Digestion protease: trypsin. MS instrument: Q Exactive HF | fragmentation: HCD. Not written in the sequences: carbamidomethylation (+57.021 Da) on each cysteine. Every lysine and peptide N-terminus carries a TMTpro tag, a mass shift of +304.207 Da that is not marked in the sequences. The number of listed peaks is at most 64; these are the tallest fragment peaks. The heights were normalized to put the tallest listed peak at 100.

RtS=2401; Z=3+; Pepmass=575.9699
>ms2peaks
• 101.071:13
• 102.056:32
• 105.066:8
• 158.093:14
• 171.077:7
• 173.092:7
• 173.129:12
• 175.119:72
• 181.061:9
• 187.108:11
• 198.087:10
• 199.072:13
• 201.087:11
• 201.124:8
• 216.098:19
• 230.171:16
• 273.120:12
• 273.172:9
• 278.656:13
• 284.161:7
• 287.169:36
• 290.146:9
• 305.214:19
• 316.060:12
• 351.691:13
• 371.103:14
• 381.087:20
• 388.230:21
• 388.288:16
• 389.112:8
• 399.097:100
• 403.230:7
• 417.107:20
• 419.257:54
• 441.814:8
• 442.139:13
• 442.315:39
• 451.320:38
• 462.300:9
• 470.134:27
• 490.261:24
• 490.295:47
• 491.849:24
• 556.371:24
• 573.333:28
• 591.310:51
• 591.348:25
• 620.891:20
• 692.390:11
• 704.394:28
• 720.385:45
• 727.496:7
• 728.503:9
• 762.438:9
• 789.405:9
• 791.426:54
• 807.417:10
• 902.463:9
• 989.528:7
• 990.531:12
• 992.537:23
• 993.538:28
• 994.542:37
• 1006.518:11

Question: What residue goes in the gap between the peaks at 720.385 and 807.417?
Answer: Subtraction gives 87.032, which matches the residue mass of serine (S) (87.032).

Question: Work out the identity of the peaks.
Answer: 175.119 is y1, 419.257 is b1, 791.426 is y7, 591.310 is y5, 490.295 is b2, 720.385 is b4, 102.056 is imm. E, 573.333 is b3-H2O, 704.394 is y6, 591.348 is b3, 490.261 is y4, 305.214 is cleaved tag, 158.093 is y1-NH3, 101.071 is imm. Q, 273.120 is y2-NH3, 1006.518 is y9, 692.390 is a4, 807.417 is b5, 789.405 is b5-H2O, 462.300 is a2, 290.146 is y2, 902.463 is y8-NH3, 403.230 is y3

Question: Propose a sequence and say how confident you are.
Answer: NATESQSLTSIDR
Estimated probability: 99%
Runners-up: none found

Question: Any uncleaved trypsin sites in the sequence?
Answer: Count: 0.

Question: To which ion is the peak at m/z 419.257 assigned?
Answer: Identity of m/z 419.257: b1 - the first residue (N), charge 1+.